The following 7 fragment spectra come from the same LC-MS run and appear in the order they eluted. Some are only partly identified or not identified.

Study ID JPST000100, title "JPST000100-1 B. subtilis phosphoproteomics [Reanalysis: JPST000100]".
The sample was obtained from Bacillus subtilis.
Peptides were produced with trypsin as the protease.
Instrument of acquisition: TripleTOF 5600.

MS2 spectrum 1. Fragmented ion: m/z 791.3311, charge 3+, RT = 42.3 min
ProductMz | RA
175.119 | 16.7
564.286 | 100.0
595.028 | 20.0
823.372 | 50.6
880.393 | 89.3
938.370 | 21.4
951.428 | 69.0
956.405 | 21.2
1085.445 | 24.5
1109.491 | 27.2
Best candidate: DGTVAHGGC[Carbamidomethyl]TFC[Carbamidomethyl]SAAGSGDFAGNR, 90%
Chemical formula: C95H142N32O36S2
Theoretical neutral mass: 2370.9706 Da
Matched intensity: 86%
Marked peaks: 175.119 y1 | 564.286 y5 | 823.372 y8 | 880.393 y9 | 951.428 y10 | 1109.491 y12 | 1085.445 b11-H2O

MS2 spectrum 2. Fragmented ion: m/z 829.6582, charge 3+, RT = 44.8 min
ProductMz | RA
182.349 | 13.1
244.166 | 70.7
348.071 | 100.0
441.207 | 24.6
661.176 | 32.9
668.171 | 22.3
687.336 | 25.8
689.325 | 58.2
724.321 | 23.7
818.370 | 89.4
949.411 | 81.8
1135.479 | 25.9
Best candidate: IGETHEGAS[Phospho]QM[Oxidation]DWMEQEQER, 75%; else IGET[Phospho]HEGASQM[Oxidation]DWMEQEQER, 15%
Marked peaks (first sequence): 689.325 y5 | 818.370 y6 | 949.411 y7 | 1135.479 y8 | 724.321 b7

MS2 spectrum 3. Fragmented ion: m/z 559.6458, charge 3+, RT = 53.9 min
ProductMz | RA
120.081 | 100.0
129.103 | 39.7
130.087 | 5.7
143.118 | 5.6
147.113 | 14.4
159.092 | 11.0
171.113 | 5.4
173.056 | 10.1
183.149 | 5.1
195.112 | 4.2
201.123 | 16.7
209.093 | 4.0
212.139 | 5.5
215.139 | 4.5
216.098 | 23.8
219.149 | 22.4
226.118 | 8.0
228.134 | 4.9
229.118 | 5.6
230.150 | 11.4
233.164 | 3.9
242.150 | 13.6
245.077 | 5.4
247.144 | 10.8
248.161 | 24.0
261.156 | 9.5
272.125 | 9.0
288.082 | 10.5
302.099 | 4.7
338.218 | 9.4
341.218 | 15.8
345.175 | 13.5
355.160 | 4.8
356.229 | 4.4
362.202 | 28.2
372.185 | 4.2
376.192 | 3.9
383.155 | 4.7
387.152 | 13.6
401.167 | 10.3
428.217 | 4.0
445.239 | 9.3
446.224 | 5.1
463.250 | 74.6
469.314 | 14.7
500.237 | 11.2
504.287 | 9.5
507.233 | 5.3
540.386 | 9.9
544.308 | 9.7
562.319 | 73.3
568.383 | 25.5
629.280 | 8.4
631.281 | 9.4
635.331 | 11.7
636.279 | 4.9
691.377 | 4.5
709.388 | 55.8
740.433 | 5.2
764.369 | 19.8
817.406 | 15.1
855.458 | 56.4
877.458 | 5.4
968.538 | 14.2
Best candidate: KVQLVGDDLFVTNTK, 99%
Chemical formula: C75H125N19O24
Theoretical neutral mass: 1675.9145 Da
Matched intensity: 80%
Marked peaks: 147.113 y1 | 248.161 y2 | 362.202 y3 | 463.250 y4 | 562.319 y5 | 709.388 y6 | 356.229 b3 | 469.314 b4 | 568.383 b5 | 740.433 b7 | 855.458 b8 | 968.538 b9 | 129.103 y1-H2O | 130.087 y1-NH3 | 230.150 y2-H2O | 345.175 y3-NH3 | 445.239 y4-H2O | 446.224 y4-NH3 | 544.308 y5-H2O | 691.377 y6-H2O | 338.218 b3-H2O | 540.386 a5 | 173.056 internal GD | 201.123 internal VT | 216.098 internal TN | 219.149 internal FV-CO | 228.134 internal VQ | 229.118 internal DL | 242.150 internal QL | 247.144 internal FV | 272.125 internal VGD | 288.082 internal GDD | 341.218 internal VQL | 387.152 internal VGDD | 401.167 internal GDDL | 120.081 imm(F)

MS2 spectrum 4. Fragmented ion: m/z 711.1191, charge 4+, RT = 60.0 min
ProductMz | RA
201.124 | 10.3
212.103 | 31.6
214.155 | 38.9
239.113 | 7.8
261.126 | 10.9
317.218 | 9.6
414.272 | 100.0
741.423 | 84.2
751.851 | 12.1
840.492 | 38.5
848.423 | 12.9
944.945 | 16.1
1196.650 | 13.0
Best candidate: SPFGGGVHTPELHADSLEGLVAQQPGIK, 60%; else another sequence or form, 40%
Marked peaks: 317.218 y3 | 414.272 y4 | 741.423 y7 | 840.492 y8 | 751.851 b15 2+ | 944.945 b19 2+ | 201.124 internal SL | 239.113 internal HT

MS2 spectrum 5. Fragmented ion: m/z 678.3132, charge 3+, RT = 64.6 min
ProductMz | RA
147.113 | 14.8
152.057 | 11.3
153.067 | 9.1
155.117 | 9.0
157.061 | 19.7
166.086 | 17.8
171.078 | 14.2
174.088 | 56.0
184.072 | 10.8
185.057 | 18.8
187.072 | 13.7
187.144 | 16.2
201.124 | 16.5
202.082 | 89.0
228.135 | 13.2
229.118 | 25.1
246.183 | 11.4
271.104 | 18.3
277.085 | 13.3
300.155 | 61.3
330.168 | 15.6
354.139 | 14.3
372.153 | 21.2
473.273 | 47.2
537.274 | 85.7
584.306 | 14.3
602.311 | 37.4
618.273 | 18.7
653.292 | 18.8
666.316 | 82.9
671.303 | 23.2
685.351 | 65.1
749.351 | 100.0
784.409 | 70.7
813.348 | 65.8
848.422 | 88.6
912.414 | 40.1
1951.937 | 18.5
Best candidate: NSSTIDALSTMVM[Oxidation]EGSM[Oxidation]VK, 90%
Chemical formula: C81H141N21O33S3
Theoretical neutral mass: 2031.9163 Da
Matched intensity: 76%
Marked peaks: 147.113 y1 | 246.183 y2 | 537.274 y5 | 666.316 y6 | 813.348 y7 | 912.414 y8 | 202.082 b2 | 618.273 b6 | 473.273 y5-CH4SO | 602.311 y6-CH4SO | 749.351 y7-CH4SO | 848.422 y8-CH4SO | 184.072 b2-H2O | 185.057 b2-NH3 | 271.104 b3-H2O | 372.153 b4-H2O | 671.303 b7-H2O | 174.088 a2 | 187.072 internal DA | 201.124 internal LS | 229.118 internal ID | 277.085 internal M[Oxidation]E | 300.155 internal IDA | 330.168 internal TID

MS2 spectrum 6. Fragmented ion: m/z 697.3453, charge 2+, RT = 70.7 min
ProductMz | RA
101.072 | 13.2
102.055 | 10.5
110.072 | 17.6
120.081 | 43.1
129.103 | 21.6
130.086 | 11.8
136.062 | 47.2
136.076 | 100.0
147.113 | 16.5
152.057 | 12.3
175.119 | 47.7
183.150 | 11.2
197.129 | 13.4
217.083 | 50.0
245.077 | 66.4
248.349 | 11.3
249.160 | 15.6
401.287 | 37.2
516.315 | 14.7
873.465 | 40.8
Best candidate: DEYIEIDDLLR, 99%
Chemical formula: C61H96N14O23
Theoretical neutral mass: 1392.6773 Da
Matched intensity: 61%
Marked peaks: 175.119 y1 | 401.287 y3 | 516.315 y4 | 873.465 y7 | 245.077 b2 | 217.083 a2 | 102.055 imm(E) | 136.076 imm(Y)

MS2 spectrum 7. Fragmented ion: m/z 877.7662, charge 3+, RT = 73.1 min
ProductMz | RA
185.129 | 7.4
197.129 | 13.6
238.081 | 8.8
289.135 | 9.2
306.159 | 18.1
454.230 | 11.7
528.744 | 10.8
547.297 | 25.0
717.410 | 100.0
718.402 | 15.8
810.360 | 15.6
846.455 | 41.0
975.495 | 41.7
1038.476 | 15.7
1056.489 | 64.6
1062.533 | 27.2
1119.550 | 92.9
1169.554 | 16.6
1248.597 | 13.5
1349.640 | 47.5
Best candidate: TPINEDGTVEIITEGSEEGLQIMR, 90%
Chemical formula: C110H183N29O43S
Theoretical neutral mass: 2630.2745 Da
Matched intensity: 91%
Marked peaks: 306.159 y2 | 547.297 y4 | 717.410 y6 | 846.455 y7 | 975.495 y8 | 1062.533 y9 | 1119.550 y10 | 1248.597 y11 | 1349.640 y12 | 1056.489 b10 | 1169.554 b11 | 289.135 y2-NH3 | 810.360 b8-H2O | 1038.476 b10-H2O | 454.230 internal PINE